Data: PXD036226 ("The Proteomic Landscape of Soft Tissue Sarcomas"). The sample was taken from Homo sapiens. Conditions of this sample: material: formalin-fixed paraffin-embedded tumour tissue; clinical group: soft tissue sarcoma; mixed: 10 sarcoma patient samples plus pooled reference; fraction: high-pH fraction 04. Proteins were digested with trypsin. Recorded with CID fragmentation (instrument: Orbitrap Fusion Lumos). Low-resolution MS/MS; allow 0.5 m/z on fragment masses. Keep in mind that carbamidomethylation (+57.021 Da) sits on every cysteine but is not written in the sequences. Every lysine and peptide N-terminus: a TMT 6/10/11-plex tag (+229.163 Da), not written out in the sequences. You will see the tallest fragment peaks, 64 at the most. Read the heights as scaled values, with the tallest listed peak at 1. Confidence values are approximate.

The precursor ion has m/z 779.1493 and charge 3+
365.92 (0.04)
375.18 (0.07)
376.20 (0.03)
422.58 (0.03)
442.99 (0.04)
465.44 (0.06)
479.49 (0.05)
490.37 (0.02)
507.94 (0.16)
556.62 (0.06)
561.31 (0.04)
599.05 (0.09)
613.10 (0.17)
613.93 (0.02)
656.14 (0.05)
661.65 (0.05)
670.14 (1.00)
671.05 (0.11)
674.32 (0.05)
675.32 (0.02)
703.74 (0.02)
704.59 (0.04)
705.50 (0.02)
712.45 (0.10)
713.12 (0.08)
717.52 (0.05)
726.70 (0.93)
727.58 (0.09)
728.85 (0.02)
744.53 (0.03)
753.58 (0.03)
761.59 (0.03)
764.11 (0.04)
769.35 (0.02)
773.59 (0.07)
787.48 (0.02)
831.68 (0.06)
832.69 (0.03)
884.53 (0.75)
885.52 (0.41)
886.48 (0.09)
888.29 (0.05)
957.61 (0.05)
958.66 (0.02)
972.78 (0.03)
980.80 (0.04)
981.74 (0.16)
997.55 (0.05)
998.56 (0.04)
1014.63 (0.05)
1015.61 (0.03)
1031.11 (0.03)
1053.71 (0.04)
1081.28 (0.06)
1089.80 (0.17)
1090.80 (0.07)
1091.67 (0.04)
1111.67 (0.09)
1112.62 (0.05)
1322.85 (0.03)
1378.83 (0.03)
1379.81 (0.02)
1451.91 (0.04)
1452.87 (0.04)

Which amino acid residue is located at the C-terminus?
Arginine, written R.

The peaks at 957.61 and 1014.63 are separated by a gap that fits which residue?
A residue mass of 57.02, that of glycine (G), matches the observed gap of 57.02.

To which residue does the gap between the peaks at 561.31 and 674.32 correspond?
Measured gap 113.01 versus residue mass 113.08: a match to leucine or isoleucine (L/I).

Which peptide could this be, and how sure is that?
KE[Methyl]GGLGPLNIPLLADVTR
Certainty: strong, 85%
Close rivals: none

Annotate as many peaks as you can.
b9^2+ at 670.14 | b10^2+ at 726.70 | y8 at 884.53 | y8 iso1 at 885.52 | y11^2+ or b8^2+ at 613.10 | b6^2+ at 507.94 | b2-H2O at 712.45 | y10 or b7 at 1111.67 | y3 at 375.18 | b12^2+ at 831.68 | b17^2+ at 1081.28 | b6 at 1014.63 | y6 at 674.32 | b5 at 957.61 | b13^2+ at 888.29 | b10 iso1 at 1452.87 | b10 at 1451.91 | y5 at 561.31 | b6 iso1 at 1015.61 | y13 at 1378.83 | b5 iso1 at 958.66 | y13 iso1 at 1379.81 | y6 iso1 at 675.32

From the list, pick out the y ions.
y3, y5, y6, y8 and y13.

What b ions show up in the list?
b5, b6, b9, b10, b12, b13 and b17.

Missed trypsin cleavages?
1 altogether: after K1.

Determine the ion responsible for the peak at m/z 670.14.
That peak, m/z 670.14, is b9^2+: the first 9 residues (KEGGLGPLN), charge 2+.